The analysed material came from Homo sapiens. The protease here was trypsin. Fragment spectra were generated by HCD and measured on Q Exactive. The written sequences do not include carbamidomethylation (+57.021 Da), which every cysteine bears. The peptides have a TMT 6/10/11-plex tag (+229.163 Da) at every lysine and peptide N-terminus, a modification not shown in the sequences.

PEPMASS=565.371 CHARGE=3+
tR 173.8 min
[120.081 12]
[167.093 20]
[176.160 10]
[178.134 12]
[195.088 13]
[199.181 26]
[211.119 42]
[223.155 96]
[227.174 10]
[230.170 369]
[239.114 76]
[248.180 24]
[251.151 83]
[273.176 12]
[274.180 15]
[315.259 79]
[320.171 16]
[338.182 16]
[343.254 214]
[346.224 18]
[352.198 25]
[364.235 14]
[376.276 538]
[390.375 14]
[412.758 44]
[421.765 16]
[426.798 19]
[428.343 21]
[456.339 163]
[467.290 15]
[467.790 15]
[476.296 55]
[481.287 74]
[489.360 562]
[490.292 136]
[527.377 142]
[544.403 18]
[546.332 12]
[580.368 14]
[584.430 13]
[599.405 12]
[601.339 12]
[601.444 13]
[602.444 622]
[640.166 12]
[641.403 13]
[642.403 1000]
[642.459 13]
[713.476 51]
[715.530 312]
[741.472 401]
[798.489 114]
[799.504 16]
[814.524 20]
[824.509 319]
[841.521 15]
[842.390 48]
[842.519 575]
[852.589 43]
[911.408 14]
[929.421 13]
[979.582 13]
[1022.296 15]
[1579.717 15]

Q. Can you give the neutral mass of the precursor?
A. The calculation (m/z − 1.00728) × 3 returns 1693.091 Da.

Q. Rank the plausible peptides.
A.
1. LLADVTHLLLK | almost certain

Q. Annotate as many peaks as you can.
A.
m/z 199.181: internal LL-CO
m/z 211.119: internal TH-CO
m/z 223.155: internal HL-CO
m/z 227.174: internal LL
m/z 230.170: tag ion
m/z 239.114: internal TH
m/z 251.151: internal HL
m/z 315.259: a1
m/z 320.171: internal VTH-H2O
m/z 338.182: internal VTH
m/z 343.254: b1
m/z 352.198: internal THL
m/z 364.235: internal HLL
m/z 376.276: y1
m/z 426.798: y5²⁺
m/z 428.343: a2
m/z 456.339: b2
m/z 481.287: b7-H2O²⁺
m/z 489.360: y2
m/z 490.292: b7²⁺
m/z 527.377: b3
m/z 584.430: y3-H2O
m/z 602.444: y3
m/z 642.403: b4
m/z 713.476: a5
m/z 715.530: y4
m/z 741.472: b5
m/z 814.524: a6
m/z 824.509: b6-H2O
m/z 842.519: b6
m/z 852.589: y5
m/z 979.582: b7

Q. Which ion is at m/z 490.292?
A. The peak at m/z 490.292 is the ion b7²⁺, which here means the first 7 residues (LLADVTH), charge 2+.

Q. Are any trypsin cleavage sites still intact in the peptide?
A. No site was missed.

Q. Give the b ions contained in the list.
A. b1, b2, b3, b4, b5, b6 and b7.